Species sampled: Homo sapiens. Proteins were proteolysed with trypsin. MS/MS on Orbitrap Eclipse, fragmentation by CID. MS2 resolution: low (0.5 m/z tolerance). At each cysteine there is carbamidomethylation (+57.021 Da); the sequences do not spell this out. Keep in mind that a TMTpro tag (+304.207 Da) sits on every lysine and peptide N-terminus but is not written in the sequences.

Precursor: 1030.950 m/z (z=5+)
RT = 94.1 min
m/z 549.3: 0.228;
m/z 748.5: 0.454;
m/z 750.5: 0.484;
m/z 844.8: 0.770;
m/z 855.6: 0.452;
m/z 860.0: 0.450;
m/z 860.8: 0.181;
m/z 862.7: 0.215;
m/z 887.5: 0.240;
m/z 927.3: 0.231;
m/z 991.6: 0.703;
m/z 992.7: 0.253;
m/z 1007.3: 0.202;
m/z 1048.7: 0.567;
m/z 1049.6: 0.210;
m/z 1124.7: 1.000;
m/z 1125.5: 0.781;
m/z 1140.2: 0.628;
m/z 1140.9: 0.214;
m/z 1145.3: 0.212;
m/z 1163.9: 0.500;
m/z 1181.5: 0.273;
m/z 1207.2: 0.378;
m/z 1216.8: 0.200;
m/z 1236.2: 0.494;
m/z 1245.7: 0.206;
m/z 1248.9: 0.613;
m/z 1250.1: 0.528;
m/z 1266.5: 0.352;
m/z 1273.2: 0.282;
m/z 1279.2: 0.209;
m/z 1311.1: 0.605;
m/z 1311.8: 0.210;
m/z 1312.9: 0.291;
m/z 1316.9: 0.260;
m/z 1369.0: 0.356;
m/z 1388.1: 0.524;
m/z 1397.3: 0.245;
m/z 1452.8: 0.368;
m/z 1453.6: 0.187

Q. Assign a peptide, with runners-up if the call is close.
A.
  DEAQNEGPATESEAPLKEDGLLPKPLSSGGEEEEKPR - 99%

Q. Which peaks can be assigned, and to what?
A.
1124.7: y_15(2+)
1181.5: y_16(2+)
1266.5: y_18(2+)
844.8: y_18(3+)
1140.2: y_23(3+)
1163.9: y_24(3+)
1207.2: y_25(3+)
1279.2: y_27(3+)
549.3: b_2
748.5: b_4
862.7: b_5
991.6: b_6
1048.7: b_7
1216.8: b_9
1311.1: b_19(2+)
1145.3: b_24(3+)
1397.3: b_32(3+)
1316.9: y_9-H2O
992.7: b_6 isotope
1049.6: b_7 isotope

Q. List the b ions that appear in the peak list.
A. b2, b4, b5, b6, b7, b9, b19, b24 and b32.

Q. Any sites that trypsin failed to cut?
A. The sequence shows 1: after K17.